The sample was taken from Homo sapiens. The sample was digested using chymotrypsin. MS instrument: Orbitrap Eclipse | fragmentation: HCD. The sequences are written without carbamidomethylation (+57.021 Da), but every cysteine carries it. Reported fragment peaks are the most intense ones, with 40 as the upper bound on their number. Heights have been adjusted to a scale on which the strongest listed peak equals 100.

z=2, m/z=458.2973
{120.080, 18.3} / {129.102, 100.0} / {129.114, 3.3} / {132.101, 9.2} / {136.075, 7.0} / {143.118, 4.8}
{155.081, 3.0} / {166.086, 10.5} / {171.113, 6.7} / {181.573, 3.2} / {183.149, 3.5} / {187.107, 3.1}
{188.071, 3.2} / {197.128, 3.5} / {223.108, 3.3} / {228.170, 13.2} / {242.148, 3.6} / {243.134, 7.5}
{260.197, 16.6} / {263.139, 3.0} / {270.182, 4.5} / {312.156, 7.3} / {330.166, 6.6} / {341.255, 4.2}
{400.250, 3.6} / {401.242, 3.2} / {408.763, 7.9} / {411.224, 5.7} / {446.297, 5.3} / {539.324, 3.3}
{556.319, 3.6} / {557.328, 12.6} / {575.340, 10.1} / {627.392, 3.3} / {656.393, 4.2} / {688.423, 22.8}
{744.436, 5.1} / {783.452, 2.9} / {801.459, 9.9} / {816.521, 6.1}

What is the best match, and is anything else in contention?
VKIESVKL
Reliability: 0.99
Other possibilities: none

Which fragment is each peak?
132.101,y1
228.170,b2
260.197,y2
312.156,internal-IES-H2O
330.166,internal-IES
341.255,b3
400.250,y7-NH3++
408.763,y7++
446.297,y4
539.324,b5-H2O
557.328,b5
575.340,y5
656.393,b6
688.423,y6
816.521,y7

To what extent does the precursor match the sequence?
The calculated m/z equals 458.2973; accordingly, the error equals 0.0 ppm.